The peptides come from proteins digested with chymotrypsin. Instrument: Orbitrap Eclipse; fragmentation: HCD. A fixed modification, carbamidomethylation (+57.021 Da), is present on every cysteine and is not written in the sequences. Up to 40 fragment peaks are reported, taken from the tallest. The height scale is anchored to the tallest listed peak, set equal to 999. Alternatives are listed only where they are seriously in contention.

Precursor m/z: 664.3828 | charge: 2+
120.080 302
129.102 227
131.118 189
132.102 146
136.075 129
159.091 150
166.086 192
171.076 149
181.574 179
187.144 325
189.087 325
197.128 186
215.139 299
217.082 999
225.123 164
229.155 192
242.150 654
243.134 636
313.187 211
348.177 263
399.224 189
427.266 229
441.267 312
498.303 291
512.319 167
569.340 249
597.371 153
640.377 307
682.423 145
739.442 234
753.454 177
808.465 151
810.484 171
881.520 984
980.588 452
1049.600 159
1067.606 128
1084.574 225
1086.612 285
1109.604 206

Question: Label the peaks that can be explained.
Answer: y1 +L at 132.102; y3 +SE at 348.177; y12 at 1086.612; b2 +LQ at 242.150; b3 +A at 313.187; b5 +AK at 512.319; b6 +G at 569.340; b7 +L at 682.423; b8 +A at 753.454; b9 +G at 810.484; b10 +A at 881.520; b10²⁺ at 441.267; b11 +V at 980.588; y2-H2O at 243.134; b2-NH3 at 225.123; b12-H2O at 1049.600; int SE-CO at 189.087; int SE at 217.082

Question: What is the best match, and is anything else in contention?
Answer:
1. LQAAKGLAGAVSEL: 99%

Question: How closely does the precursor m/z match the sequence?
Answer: Against the calculated m/z of 664.3826, the error is +0.2 ppm.